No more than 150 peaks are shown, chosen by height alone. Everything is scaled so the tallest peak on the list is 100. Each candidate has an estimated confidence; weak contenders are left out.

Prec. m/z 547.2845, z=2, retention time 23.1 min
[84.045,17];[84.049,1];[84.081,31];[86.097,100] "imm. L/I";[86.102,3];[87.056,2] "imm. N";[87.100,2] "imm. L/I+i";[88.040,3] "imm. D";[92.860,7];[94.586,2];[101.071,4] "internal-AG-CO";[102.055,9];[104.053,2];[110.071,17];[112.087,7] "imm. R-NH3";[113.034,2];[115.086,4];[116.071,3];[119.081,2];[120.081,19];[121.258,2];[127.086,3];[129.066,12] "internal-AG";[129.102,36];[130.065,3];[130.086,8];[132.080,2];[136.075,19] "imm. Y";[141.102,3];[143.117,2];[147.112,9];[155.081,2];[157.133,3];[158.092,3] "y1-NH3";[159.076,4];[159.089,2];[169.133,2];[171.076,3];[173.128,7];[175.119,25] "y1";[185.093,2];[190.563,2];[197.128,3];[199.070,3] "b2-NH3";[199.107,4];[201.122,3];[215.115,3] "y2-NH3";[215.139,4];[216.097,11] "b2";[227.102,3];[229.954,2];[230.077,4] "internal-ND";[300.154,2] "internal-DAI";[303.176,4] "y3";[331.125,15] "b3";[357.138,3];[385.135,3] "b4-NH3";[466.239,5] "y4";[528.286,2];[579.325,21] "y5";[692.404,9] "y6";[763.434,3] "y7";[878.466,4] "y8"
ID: TNDAIIYAGR [0.99]
PTMs: none
Elemental formula: C47H76N14O16
Calculated monoisotopic mass: 1092.5564 Da
Precursor mass error: -1.8 ppm

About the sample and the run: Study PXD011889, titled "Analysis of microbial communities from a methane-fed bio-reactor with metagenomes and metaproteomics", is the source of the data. Experimental condition: organism: bioreactor microbial community (Methylocystis, Pseudoxanthomonas, Meiothermus); treatment: methane with selenate as electron acceptor. The sample was digested using trypsin. MS2 spectra: HCD, acquired on Q Exactive Plus.